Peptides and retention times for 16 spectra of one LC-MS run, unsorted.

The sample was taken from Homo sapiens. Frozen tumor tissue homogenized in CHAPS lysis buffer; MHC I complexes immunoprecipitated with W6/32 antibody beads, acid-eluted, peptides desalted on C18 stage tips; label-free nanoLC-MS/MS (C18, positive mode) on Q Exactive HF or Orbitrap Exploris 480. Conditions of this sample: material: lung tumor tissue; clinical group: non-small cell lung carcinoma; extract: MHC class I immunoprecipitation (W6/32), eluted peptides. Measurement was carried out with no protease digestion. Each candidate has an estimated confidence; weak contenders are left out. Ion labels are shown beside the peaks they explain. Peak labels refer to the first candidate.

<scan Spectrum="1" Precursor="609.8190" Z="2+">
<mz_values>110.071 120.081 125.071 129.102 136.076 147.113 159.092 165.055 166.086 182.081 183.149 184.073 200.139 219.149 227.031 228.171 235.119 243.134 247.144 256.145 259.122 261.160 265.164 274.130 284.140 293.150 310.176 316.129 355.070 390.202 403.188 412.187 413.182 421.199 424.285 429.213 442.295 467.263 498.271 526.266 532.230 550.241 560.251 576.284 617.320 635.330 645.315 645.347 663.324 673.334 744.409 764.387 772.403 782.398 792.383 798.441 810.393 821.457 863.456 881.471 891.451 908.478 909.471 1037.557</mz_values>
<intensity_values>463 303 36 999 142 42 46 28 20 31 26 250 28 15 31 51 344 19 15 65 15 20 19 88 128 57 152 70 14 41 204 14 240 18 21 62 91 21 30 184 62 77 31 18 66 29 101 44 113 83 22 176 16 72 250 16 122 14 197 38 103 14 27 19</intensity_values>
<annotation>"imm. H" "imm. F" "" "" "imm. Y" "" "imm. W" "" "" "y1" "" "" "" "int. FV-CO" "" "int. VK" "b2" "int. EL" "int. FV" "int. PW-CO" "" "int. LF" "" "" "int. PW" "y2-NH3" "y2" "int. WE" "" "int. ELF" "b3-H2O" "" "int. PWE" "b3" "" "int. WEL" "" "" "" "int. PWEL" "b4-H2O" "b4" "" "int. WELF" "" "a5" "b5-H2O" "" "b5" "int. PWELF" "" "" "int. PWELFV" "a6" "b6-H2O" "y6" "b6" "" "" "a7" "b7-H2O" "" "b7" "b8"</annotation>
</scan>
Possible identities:
* HPWELFVKY | almost certain, 99%
tR = 65.7 min

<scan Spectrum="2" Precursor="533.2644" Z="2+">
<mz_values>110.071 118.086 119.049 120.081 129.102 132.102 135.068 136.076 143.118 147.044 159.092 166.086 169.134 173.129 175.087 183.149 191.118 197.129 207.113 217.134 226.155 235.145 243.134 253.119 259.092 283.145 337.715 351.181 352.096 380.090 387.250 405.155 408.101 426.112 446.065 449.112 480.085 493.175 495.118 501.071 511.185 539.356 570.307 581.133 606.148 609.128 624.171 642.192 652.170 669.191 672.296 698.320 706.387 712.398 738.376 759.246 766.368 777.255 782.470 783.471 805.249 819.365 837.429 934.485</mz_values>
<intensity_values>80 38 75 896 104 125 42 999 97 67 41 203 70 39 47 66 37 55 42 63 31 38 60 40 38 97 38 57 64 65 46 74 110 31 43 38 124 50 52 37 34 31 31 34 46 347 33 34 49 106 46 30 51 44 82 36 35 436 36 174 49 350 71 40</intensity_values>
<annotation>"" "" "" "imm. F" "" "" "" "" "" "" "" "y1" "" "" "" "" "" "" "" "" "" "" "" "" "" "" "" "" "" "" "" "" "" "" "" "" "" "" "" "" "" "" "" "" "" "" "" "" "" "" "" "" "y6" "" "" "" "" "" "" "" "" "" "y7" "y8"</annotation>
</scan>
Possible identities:
* MPMIGDRVF | highly likely, 95%
tR = 62.3 min

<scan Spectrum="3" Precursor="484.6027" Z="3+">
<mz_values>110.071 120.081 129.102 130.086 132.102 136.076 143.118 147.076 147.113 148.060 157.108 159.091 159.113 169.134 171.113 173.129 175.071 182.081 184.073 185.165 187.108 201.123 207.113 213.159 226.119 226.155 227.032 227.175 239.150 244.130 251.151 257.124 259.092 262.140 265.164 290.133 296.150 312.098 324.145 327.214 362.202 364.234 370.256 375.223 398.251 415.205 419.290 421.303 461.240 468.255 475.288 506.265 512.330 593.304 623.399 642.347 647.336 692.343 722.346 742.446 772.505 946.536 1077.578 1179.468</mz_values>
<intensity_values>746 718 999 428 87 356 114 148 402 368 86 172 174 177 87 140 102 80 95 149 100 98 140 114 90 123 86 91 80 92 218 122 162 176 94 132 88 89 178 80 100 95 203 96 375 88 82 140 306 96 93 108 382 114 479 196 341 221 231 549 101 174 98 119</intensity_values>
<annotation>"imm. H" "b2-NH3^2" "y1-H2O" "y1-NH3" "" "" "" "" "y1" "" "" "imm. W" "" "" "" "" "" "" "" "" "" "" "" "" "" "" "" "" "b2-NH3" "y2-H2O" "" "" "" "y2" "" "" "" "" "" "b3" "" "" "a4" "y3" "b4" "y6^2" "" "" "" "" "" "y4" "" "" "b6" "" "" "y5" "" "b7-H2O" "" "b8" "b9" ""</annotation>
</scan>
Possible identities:
* RVAAPKHWMLDK | almost certain, 99%
tR = 34.4 min

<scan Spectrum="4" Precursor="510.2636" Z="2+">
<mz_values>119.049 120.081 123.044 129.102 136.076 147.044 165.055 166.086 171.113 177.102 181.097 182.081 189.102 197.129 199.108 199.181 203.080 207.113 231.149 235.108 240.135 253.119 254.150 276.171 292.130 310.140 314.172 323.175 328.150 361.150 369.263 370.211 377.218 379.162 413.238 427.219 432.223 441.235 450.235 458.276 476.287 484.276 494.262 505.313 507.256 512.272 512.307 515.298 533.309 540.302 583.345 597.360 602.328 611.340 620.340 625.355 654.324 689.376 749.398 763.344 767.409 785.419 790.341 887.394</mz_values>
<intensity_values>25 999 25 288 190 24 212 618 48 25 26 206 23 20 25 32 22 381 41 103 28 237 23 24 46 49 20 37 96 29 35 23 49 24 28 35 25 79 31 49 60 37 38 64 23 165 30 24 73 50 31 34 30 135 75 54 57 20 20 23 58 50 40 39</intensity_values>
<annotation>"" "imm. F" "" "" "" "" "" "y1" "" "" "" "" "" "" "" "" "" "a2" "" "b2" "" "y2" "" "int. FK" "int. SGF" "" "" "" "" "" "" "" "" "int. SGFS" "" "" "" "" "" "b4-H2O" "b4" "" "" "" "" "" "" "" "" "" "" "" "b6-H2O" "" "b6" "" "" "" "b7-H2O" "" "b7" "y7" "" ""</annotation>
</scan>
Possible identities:
* SFKLSGFSF | highly likely, 95%
tR = 73.9 min

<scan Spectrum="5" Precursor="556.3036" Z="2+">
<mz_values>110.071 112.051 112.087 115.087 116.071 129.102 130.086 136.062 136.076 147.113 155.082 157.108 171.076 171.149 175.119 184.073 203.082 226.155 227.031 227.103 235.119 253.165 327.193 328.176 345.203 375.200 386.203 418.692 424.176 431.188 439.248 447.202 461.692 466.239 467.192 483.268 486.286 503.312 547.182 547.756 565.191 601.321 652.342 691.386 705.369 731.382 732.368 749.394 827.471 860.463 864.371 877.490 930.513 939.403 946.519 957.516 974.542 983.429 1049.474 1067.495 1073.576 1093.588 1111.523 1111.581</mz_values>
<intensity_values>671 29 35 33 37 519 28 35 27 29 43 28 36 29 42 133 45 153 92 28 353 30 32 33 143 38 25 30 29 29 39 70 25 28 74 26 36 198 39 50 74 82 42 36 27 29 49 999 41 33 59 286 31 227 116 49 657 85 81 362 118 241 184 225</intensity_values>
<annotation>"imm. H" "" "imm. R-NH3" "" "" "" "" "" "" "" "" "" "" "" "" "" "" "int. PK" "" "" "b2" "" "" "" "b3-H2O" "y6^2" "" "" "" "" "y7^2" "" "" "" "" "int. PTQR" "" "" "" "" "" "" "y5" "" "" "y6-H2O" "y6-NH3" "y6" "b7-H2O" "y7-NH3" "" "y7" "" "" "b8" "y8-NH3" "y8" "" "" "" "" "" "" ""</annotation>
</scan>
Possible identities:
* HPKPTQRTF | almost certain, 99%
tR = 17.0 min

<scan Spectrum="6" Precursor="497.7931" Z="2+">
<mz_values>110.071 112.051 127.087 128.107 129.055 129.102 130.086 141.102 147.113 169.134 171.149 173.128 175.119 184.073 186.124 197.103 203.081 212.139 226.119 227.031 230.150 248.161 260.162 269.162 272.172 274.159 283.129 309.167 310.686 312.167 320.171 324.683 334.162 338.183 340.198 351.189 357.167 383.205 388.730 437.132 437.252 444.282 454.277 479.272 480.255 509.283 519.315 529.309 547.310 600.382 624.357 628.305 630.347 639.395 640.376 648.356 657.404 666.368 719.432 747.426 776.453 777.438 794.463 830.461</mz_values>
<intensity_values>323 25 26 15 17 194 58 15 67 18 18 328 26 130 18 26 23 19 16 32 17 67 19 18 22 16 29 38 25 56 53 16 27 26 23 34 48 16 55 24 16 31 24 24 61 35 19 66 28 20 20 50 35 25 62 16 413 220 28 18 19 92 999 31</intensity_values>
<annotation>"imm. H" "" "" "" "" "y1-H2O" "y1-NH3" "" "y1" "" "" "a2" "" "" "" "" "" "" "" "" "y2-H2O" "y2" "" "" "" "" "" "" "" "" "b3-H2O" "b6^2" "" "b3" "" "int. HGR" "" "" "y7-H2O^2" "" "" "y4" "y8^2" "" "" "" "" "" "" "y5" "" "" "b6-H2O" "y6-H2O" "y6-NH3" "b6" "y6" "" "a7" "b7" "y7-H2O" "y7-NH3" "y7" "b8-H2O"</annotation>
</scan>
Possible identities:
* SIHGRPVTK | almost certain, 99%
tR = 12.5 min

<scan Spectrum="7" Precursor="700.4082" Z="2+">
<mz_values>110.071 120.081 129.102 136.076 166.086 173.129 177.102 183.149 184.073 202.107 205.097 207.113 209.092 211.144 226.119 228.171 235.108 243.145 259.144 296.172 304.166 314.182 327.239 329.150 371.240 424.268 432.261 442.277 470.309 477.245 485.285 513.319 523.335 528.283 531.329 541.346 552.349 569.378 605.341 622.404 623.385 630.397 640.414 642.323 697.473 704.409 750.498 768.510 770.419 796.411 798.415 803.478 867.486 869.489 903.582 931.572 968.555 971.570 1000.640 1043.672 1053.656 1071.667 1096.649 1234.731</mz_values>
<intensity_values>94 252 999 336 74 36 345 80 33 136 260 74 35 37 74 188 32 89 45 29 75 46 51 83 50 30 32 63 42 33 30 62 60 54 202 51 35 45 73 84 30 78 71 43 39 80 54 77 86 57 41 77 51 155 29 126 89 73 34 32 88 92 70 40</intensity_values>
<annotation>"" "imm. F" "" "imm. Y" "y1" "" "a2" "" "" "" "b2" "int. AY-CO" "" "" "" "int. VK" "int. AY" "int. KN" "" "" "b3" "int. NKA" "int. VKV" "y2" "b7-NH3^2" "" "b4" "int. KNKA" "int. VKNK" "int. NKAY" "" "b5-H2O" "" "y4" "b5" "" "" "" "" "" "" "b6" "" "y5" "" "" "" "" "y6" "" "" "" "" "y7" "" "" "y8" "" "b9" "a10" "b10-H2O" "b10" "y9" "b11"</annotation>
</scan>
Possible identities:
* GFVKVVKNKAYF | almost certain, 99%
tR = 42.9 min

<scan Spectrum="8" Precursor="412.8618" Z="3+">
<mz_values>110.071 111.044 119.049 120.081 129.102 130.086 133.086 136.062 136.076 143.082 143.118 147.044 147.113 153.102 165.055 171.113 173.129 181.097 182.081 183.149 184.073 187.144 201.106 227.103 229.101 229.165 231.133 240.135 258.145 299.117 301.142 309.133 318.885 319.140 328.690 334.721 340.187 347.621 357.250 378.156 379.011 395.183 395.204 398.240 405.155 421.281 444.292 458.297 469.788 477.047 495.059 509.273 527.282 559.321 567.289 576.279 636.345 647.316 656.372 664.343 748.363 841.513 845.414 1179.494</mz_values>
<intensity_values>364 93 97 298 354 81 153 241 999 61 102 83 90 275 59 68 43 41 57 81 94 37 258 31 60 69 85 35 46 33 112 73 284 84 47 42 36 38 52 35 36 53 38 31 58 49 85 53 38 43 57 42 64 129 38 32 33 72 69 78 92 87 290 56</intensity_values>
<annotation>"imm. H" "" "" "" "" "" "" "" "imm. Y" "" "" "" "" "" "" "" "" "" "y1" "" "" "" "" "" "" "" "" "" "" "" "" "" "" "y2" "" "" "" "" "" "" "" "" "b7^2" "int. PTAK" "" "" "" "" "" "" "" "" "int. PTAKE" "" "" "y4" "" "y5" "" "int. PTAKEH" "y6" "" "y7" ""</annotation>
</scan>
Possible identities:
* YPMPTAKEHY | almost certain, 99%
tR = 31.4 min

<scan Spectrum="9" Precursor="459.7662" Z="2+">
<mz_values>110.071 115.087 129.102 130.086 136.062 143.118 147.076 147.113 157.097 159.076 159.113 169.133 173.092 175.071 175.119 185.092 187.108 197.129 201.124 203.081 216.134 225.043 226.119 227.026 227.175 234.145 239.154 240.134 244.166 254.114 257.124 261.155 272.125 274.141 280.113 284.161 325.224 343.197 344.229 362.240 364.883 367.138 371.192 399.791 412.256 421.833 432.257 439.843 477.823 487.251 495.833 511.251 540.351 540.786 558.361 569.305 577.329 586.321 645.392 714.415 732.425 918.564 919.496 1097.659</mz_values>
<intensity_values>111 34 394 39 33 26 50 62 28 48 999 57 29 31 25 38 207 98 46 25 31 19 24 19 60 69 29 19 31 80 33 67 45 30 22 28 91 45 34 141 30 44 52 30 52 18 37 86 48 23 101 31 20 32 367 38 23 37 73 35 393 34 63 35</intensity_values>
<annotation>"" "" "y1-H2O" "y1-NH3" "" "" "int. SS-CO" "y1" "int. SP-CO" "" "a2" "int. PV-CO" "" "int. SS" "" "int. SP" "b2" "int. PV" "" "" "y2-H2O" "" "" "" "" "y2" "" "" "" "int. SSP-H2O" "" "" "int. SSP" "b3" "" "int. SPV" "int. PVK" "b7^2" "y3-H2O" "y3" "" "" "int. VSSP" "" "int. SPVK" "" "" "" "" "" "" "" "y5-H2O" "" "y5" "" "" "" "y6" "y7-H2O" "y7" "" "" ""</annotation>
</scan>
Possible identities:
* SVSSPVKSK | almost certain, 99%
tR = 14.0 min

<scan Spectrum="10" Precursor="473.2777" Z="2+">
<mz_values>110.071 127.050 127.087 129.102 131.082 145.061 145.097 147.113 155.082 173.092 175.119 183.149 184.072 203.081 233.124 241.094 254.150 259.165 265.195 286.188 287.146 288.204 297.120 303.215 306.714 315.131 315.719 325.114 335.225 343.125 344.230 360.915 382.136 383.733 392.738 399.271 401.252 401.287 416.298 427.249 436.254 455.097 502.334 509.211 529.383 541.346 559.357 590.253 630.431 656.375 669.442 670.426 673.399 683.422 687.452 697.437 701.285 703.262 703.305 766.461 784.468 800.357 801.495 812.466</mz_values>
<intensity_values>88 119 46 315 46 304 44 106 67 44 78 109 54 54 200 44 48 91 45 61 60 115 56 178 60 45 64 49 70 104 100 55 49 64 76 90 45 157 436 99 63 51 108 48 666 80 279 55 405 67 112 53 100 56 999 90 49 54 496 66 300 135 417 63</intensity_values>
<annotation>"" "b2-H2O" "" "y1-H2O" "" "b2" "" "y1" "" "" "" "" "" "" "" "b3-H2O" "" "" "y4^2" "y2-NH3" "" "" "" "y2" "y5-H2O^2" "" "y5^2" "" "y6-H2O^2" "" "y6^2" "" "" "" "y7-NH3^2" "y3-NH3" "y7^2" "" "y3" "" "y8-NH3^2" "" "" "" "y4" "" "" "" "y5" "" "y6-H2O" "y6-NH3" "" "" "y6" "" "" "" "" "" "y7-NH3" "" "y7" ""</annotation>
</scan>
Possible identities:
* GSNGTIIRK | almost certain, 99%
tR = 15.9 min

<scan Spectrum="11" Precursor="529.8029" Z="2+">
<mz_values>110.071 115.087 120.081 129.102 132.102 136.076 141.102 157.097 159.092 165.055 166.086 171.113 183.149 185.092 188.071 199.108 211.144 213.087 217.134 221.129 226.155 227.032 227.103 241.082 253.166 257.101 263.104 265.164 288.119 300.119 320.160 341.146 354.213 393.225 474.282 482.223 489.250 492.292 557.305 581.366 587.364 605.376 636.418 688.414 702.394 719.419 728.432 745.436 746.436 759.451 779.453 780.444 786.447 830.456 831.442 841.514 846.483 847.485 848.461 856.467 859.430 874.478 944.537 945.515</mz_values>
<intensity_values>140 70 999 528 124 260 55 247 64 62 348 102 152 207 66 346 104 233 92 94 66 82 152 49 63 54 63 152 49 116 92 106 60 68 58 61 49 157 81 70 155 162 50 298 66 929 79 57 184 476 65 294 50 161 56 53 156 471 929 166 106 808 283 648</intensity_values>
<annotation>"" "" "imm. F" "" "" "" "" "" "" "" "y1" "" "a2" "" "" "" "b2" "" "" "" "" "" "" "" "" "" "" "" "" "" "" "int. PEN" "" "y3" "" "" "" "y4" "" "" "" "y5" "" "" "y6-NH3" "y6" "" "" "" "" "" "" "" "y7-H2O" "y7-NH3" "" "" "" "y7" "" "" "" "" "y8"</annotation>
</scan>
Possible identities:
* LPENLVRAF | almost certain, 99%
Looks chimeric with: SPDATIRIW (2+), giving b2 185.092, b3 300.119, y3 474.282, y4 587.364, y5 688.414, y6 759.451, y7 874.478
tR = 61.1 min

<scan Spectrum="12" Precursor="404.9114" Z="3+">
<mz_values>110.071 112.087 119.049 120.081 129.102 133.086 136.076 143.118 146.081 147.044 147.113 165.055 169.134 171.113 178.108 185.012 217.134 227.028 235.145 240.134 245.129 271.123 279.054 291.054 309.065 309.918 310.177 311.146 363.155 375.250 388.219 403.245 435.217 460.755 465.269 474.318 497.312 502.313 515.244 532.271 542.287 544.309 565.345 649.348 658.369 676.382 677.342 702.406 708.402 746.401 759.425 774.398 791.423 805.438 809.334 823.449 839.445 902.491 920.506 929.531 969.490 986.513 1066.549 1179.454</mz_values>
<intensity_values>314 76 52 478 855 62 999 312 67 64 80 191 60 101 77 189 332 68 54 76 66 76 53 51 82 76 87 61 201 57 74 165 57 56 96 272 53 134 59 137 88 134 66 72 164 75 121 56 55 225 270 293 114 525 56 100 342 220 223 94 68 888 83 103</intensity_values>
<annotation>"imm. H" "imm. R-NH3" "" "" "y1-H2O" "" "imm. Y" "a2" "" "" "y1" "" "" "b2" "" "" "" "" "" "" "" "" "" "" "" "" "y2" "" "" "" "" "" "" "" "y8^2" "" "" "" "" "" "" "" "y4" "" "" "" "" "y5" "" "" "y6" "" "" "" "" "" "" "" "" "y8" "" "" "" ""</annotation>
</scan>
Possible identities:
* AVLGLGHVRYK | almost certain, 99%
tR = 37.1 min

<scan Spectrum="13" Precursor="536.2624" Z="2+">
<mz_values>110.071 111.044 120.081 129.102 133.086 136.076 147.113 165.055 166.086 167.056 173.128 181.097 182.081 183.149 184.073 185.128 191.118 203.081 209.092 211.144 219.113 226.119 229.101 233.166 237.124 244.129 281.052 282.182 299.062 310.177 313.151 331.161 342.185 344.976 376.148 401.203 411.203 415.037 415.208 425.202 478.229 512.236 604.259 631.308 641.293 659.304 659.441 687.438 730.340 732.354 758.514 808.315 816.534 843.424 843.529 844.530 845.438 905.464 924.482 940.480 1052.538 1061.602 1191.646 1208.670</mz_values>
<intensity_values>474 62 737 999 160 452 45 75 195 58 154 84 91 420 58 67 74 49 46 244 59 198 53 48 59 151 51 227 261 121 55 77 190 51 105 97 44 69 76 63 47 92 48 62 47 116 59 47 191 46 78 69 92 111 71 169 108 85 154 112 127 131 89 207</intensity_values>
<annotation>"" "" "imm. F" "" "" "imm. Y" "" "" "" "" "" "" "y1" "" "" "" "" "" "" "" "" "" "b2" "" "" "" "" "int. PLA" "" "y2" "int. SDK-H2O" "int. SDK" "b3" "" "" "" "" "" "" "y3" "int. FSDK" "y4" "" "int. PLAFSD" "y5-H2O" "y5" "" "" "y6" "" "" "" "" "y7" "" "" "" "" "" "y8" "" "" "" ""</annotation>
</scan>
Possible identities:
* MPLAFSDKY | almost certain, 99%
tR = 53.8 min

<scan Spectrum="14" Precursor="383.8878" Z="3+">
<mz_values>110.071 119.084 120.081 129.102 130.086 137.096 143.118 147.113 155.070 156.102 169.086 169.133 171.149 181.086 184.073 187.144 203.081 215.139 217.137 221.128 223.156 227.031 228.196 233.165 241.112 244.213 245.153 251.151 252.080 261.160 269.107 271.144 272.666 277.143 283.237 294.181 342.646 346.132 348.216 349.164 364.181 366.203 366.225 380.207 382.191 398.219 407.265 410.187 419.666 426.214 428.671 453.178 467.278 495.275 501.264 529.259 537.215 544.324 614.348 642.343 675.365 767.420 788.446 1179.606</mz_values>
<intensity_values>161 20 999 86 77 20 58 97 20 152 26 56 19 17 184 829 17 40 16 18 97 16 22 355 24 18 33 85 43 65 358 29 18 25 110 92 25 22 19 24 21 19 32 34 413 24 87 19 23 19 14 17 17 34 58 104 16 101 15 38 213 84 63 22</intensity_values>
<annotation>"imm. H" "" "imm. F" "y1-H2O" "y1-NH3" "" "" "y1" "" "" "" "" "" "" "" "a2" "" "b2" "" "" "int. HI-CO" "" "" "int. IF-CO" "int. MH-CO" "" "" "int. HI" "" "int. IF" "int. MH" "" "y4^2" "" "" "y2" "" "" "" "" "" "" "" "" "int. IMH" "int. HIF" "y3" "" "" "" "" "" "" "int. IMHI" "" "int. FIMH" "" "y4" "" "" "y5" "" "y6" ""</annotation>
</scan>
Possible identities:
* TIFIMHIFK | almost certain, 99%
tR = 71.7 min

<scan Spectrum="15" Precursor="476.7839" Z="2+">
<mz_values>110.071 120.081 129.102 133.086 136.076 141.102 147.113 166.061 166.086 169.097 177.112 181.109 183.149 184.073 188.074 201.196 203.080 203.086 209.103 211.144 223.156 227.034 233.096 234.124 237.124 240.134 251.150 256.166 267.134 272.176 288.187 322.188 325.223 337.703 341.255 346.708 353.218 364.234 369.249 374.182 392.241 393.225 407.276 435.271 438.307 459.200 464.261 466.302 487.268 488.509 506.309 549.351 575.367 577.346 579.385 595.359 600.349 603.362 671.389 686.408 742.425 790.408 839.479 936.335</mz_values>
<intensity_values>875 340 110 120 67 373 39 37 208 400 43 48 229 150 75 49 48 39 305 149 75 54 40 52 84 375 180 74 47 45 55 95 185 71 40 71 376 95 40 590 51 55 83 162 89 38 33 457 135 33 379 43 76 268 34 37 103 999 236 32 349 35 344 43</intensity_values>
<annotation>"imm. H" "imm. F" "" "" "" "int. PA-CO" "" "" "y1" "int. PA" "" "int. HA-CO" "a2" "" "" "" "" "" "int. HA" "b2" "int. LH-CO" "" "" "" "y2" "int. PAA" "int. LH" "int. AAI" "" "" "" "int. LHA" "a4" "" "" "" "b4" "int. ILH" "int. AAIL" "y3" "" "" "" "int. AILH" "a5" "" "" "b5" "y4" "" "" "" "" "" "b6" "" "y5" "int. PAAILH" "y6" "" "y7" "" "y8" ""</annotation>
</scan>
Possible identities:
* IPAAILHAF | almost certain, 99%
tR = 67.8 min

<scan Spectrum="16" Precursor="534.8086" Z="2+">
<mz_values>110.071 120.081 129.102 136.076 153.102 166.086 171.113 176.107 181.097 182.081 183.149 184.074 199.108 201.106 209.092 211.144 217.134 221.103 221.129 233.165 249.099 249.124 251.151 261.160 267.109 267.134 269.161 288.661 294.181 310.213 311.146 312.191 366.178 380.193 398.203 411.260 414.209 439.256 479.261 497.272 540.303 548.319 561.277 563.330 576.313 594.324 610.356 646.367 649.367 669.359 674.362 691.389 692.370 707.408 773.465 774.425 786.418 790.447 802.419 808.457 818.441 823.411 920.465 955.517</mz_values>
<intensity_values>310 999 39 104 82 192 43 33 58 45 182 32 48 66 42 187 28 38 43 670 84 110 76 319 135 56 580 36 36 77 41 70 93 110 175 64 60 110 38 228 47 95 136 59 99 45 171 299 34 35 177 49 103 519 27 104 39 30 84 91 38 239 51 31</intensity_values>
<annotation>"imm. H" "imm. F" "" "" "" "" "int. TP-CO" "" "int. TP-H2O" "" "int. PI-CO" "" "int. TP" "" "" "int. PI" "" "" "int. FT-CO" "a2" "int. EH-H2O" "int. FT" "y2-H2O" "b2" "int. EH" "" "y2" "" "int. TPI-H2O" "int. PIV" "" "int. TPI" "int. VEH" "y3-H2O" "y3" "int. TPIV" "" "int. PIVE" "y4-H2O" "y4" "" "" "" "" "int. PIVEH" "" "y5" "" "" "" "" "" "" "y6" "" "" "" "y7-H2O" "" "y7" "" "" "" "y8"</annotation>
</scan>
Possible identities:
* IFTPIVEHL | almost certain, 99%
tR = 64.7 min